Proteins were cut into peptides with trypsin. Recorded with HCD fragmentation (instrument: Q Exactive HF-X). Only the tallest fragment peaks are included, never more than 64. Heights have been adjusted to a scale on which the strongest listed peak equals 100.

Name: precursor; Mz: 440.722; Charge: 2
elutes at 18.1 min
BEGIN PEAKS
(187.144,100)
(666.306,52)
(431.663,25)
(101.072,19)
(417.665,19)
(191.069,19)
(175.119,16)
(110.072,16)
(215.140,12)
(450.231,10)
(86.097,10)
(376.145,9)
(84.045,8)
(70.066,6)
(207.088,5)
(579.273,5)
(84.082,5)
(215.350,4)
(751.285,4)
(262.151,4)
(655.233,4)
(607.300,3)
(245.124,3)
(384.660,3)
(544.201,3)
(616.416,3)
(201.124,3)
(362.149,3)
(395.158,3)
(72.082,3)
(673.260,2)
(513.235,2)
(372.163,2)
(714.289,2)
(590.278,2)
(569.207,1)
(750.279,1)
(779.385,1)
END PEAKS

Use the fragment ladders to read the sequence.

For precursor m/z 440.722 and charge 2+: neutral mass 879.429 Da.

y ions read from the C-terminal end; the starting point is water plus a proton (19.018):
y1 175.119: +156.101 = R
y2 262.151: +87.032 = S
y4 450.231: +188.080 = maybe G + M, or S + T; order not shown
y5 579.273: +129.042 = E
y6 666.306: +87.033 = S
y7 779.385: +113.079 = L/I
Last y -> MH+ (whole peptide): 101.05 = T

So far the sequence reads TLSE[188.080]SR, with masses in place of the unread parts. Read L as L or I.

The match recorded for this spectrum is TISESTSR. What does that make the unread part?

188.080: ST, 188.080 by calculation
The whole peptide comes to 879.430 Da, against 879.429 measured.

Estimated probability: 99%
Labelled peaks: 84.045 imm(E-H2O), 86.097 imm(L/I), 175.119 y1, 187.144 a2, 201.124 IS internal, 215.140 b2, 245.124 y2-NH3, 262.151 y2, 450.231 y4, 579.273 y5, 666.306 y6, 779.385 y7